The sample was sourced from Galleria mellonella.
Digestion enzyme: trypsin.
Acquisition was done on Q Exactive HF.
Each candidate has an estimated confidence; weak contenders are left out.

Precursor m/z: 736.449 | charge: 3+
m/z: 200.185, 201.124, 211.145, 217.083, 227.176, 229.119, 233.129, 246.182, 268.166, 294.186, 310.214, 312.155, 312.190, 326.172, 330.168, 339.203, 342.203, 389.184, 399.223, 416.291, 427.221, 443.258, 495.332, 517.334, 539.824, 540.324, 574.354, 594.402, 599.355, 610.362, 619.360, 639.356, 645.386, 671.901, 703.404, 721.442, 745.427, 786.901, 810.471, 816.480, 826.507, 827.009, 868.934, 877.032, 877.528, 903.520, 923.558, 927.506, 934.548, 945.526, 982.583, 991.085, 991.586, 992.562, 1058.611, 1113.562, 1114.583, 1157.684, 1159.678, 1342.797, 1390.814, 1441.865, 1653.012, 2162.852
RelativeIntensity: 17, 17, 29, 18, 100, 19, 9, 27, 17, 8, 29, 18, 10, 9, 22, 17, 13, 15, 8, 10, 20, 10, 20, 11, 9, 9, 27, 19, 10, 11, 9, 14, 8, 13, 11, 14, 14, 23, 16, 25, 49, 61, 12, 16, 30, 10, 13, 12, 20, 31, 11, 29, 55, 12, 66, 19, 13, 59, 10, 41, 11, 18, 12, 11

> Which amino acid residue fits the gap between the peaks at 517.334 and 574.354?
Spacing 57.020 -> glycine (G), residue mass 57.021.

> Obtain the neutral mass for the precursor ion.
Subtract 1.00728 from the m/z and multiply the result by 3: 2206.325 Da.

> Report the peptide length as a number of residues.
20 residues long.

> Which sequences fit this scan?
LLLDTPIVK[Carbamidomethyl]VIELEGTAVVK
Confidence: 90%

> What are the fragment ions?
{"internal LD-28": 201.124, "internal PI": 211.145, "internal DT": 217.083, "b2": 227.176, "internal LD": 229.119, "y2": 246.182, "internal PIV": 310.214, "internal LDT-18": 312.155, "internal TPI": 312.190, "internal LDT": 330.168, "internal LLD": 342.203, "y4": 416.291, "internal LDTP": 427.221, "internal PIVK[Carbamidomethyl]": 495.332, "y5": 517.334, "y6": 574.354, "internal PIVK[Carbamidomethyl]V": 594.402, "y12^2+": 671.901, "y7": 703.404, "y13^2+": 721.442, "y8": 816.480, "y15^2+": 826.507, "y15^2+ iso1": 827.009, "y16^2+": 877.032, "y16^2+ iso1": 877.528, "y9-18": 927.506, "y17^2+": 934.548, "y9": 945.526, "y18-17^2+": 982.583, "y18^2+": 991.085, "y18^2+ iso1": 991.586, "y10": 1058.611, "y11": 1157.684, "y12": 1342.797, "y13": 1441.865}

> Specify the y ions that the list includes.
y2, y4, y5, y6, y7, y8, y9, y10, y11, y12, y13, y15, y16, y17 and y18.

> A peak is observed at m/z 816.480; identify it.
m/z 816.480 is identified as y8, representing the last 8 residues (LEGTAVVK), charge 1+.

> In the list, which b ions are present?
b2.